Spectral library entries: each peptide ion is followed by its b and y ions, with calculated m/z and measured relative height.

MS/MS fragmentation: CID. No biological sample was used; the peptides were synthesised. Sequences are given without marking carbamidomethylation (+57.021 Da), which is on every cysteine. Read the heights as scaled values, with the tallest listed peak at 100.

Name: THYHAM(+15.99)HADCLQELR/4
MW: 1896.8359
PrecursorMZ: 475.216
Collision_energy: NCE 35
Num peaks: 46
175.119 4 y1
180.417 1 b4+++
204.096 1 b5+++
209.126 1 y3++
239.114 3 b2
253.108 1 b6+++
270.122 1 b4++
273.156 5 y4++
288.203 16 y2
305.640 1 b5++
329.698 4 y5++
360.815 10 b9+++
402.177 3 b3
409.713 3 y6++
414.159 45 b10+++
417.246 50 y3
430.197 2 y10+++
447.687 5 b7++
451.854 9 b11+++
453.876 8 y11+++
483.206 2 b8++
494.540 27 b12+++
499.563 1 y12+++
502.745 1 y8++
537.554 12 b13+++
539.236 2 b4
540.719 13 b9++
545.304 61 y4
553.917 10 y13+++
571.275 1 y9++
575.249 21 b14+++
599.603 5 y14+++
620.735 100 b10++
644.792 1 y10++
658.388 4 y5
677.277 33 b11++
680.311 1 y11++
741.306 7 b12++
748.840 1 y12++
757.309 1 b6
805.827 2 b13++
818.419 2 y6
862.369 1 b14++
933.446 1 y7
1080.432 1 b9
1141.542 1 y9

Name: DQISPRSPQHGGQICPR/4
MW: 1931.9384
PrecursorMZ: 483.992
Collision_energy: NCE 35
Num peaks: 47
136.589 1 y2++
175.119 1 y1
244.093 11 b2
272.172 2 y2
273.147 1 y4++
308.820 1 y8+++
337.176 1 y5++
349.185 1 b6++
357.177 2 b3
382.860 1 b10+++
383.858 1 y10+++
392.701 1 b7++
394.198 1 y7++
401.867 1 b11+++
420.874 1 b12+++
432.202 1 y3
444.209 1 b4
462.727 1 y8++
463.560 1 b13+++
464.902 8 y12+++
497.253 7 y13+++
501.255 1 b14+++
505.257 1 b9++
526.264 39 y14+++
526.756 39 y9++
541.262 1 b5
545.286 1 y4
554.599 1 b15+++
563.958 100 y15+++
573.786 1 b10++
575.283 1 y10++
586.950 1 b16+++
602.297 1 b11++
618.799 1 y11++
673.345 1 y5
694.837 1 b13++
697.363 1 b6
730.366 1 y6
745.376 1 y13++
751.379 1 b14++
784.395 1 b7
787.388 1 y7
831.394 1 b15++
881.448 1 b8
909.463 1 y16++
924.447 1 y8
1009.506 1 b9

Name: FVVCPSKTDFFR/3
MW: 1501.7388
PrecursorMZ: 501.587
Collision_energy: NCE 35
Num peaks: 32
161.597 1 y2++
175.119 1 y1
235.132 1 y3++
247.144 100 b2
292.645 1 y4++
322.187 3 y2
343.169 2 y5++
346.213 12 b3
407.216 10 y6++
409.715 2 b7++
450.732 7 y7++
460.239 4 b8++
469.256 21 y3
499.259 1 y8++
506.243 2 b4
517.752 9 b9++
579.274 83 y9++
584.283 8 y4
591.287 1 b10++
603.296 1 b5
664.821 1 b11++
678.342 30 y11++
685.330 16 y5
690.328 3 b6
813.425 3 y6
818.423 2 b7
900.457 3 y7
919.471 1 b8
997.510 16 y8
1034.498 1 b9
1157.541 1 y9
1181.566 1 b10

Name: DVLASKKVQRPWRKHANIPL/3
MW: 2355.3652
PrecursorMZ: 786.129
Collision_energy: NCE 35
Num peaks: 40
215.103 1 b2
229.155 8 y2
307.679 1 b6++
328.187 4 b3
342.239 1 y3
399.224 2 b4
421.261 1 b8++
456.282 1 y4
474.791 1 y8++
485.290 1 b9++
486.256 2 b5
563.341 3 b10++
567.830 1 y9++
614.351 2 b6
616.357 1 y10++
664.378 4 y6
694.407 6 y11++
742.446 39 b7
758.436 8 y12++
792.473 1 y7
807.971 13 y13++
841.514 1 b8
847.005 8 b14++
872.018 24 y14++
915.534 3 b15++
936.066 12 y15++
948.574 2 y8
951.053 3 b16++
969.573 2 b9
979.582 16 y16++
1008.074 17 b17++
1015.100 37 y17++
1064.616 100 b18++
1071.642 19 y18++
1125.674 1 b10
1134.653 1 y9
1222.727 1 b11
1231.706 2 y10
1387.807 1 y11
1408.806 1 b12

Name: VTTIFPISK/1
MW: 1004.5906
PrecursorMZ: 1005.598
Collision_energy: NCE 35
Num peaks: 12
302.171 1 b3
347.229 1 y3
415.255 2 b4
444.282 100 y4
562.324 4 b5
591.350 42 y5
659.376 4 b6
704.434 10 y6
772.460 4 b7
805.482 13 y7
859.492 2 b8
906.529 3 y8

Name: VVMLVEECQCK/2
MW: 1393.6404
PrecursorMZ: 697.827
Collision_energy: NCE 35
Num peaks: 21
199.144 2 b2
307.143 16 y2
330.185 15 b3
427.163 1 y6++
435.202 12 y3
443.269 37 b4
533.239 3 y8++
542.337 43 b5
595.233 34 y4
598.759 69 y9++
671.380 28 b6
724.275 45 y5
800.422 20 b7
853.318 100 y6
952.386 70 y7
960.453 14 b8
1065.470 25 y8
1088.511 15 b9
1196.511 24 y9
1248.542 14 b10
1295.579 1 y10